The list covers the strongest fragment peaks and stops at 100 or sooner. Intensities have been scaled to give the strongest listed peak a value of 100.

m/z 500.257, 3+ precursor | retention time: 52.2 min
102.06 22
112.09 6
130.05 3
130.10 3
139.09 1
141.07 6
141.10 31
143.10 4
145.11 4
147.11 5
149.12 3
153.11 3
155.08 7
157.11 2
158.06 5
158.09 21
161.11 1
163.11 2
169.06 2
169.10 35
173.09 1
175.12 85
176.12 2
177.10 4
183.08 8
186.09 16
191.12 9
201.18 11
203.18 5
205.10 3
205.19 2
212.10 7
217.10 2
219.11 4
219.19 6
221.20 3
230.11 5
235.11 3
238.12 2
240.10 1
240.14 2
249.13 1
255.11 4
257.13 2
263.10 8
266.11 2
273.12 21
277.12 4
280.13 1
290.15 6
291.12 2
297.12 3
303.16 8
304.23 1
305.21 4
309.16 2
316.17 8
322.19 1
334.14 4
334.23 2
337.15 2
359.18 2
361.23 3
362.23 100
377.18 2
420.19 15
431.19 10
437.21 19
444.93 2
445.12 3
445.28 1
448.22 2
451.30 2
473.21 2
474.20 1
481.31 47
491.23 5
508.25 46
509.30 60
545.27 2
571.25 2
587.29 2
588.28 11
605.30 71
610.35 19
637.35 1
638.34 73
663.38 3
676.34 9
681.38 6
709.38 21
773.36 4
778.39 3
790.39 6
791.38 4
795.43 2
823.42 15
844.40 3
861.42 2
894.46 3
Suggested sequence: [+304.2054]-GFEANAPAFDR (0.99)
Modified residues: an iTRAQ 8-plex tag on the N-terminus
Elemental formula: C60[13C]7H99N18[15N]O20
Calculated monoisotopic mass: 1497.7519 Da
Matched intensity: 84%
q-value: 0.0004
From protein: Synaptojanin-1 (Synj1, Q62910)
Residues: 274-284
Neutral mass: 1497.749 Da
Residues whose order the peaks leave open: none
Annotated peaks: 102.06 -> Imm-E, 112.09 -> Imm-R-NH3, 141.10 -> AP-CO internal, 157.11 -> y1-H2O, 158.09 -> y1-NH3, 169.10 -> AP internal, 175.12 -> y1, 176.12 -> y1 iso1, 186.09 -> AN internal, 219.11 -> y3++, 235.11 -> FD-CO internal, 240.14 -> APA internal, 249.13 -> FE-CO internal, 257.13 -> ANA internal, 263.10 -> FD internal, 273.12 -> y2-NH3, 277.12 -> FE internal, 290.15 -> y2, 303.16 -> y5++, 305.21 -> cleaved tag, 316.17 -> PAF internal, 334.14 -> AFD internal, 334.23 -> a1, 362.23 -> b1, 420.19 -> y3-NH3, 431.19 -> PAFD internal, 437.21 -> y3, 481.31 -> a2, 491.23 -> y4-NH3, 508.25 -> y4, 509.30 -> b2, 587.29 -> y5-H2O, 588.28 -> y5-NH3, 605.30 -> y5, 610.35 -> a3, 638.34 -> b3, 676.34 -> y6, 681.38 -> a4, 709.38 -> b4, 773.36 -> y7-NH3, 790.39 -> y7, 791.38 -> y7 iso1, 795.43 -> a5, 823.42 -> b5, 844.40 -> y8-NH3, 861.42 -> y8, 894.46 -> b6

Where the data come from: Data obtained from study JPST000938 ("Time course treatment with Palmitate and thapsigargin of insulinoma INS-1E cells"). The material is from Rattus rattus. Protein cleavage by trypsin. Peptides were fragmented with HCD and the spectra were recorded on LTQ Orbitrap Velos.